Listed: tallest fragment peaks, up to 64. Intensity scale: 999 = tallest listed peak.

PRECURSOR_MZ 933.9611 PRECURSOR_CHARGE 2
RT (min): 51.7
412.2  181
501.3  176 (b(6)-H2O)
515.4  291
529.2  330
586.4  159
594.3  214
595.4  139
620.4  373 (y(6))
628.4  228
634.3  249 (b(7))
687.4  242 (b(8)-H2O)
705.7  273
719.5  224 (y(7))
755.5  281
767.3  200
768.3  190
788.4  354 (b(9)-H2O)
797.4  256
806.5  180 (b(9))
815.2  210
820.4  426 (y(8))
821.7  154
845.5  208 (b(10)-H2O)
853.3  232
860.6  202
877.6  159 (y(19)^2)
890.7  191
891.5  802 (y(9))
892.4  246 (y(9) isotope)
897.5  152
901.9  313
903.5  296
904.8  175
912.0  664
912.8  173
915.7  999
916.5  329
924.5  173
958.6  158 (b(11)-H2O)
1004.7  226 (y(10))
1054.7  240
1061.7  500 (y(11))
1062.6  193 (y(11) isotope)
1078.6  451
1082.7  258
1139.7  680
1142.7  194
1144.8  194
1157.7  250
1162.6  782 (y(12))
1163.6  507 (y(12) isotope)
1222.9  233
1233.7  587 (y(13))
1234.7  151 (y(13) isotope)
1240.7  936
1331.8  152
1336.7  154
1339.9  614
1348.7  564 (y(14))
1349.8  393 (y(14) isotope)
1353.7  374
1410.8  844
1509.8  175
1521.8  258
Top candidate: IGYGGAN[+0.9840]ATGIATVDAETGK, 99%
Molecular formula: C79H127N21O31
Precursor error: +3.7 ppm
Bond coverage: 10 of 19

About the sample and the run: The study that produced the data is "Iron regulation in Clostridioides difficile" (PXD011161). Sample source (organism): Clostridioides difficile 050-P50-2011. Recorded for this sample: material: cells (cytoplasmic proteome); genotype: wild type; treatment: high iron; dose: 15 µM iron; time: exponential growth phase; medium: Clostridium difficile minimal medium (CDMM). Cleaved with trypsin. The mass spectrometer used was LTQ Orbitrap Elite, with CID as the fragmentation method. Expect fragment mass errors of up to 0.5 m/z.